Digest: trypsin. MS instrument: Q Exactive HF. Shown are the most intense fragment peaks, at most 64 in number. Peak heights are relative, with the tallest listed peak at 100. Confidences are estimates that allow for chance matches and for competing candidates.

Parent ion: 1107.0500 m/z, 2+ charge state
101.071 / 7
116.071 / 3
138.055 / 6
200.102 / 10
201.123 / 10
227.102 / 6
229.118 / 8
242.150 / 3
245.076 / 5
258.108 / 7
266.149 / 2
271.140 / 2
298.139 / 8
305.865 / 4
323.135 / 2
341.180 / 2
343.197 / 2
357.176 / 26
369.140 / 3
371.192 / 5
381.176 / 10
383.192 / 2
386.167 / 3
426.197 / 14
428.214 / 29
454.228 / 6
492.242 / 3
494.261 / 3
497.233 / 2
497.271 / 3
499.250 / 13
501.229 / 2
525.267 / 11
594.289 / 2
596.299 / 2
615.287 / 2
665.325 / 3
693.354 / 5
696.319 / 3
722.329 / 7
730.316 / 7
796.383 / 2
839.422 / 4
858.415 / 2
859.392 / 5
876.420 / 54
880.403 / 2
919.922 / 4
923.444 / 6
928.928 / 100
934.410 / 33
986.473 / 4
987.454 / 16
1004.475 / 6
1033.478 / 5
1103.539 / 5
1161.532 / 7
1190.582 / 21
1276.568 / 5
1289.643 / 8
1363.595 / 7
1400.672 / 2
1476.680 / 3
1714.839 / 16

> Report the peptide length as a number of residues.
20 residues long.

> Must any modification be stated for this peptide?
No, none to report.

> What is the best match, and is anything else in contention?
DLQAAPEAQVSVQPNFQQDK
Confidence: 99%
Not ruled out: none close

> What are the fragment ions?
imm. Q 101.071
int QA 200.102
a2 201.123
int PE 227.102
b2 229.118
int LQ 242.150
int QAA 271.140
int APE 298.139
b3 357.176
int PEAQ 426.197
b4 428.214
b5 499.250
y4-17 501.229
int PEAQV 525.267
b6 596.299
int PNFQQ 615.287
y5 665.325
int PNFQQD 730.316
b8 796.383
y7-18 858.415
y7-17 859.392
y7 876.420
y8-18 986.473
y8-17 987.454
y8 1004.475
y9 1103.539
y10 1190.582
y11 1289.643
y12-17 1400.672
y15 1714.839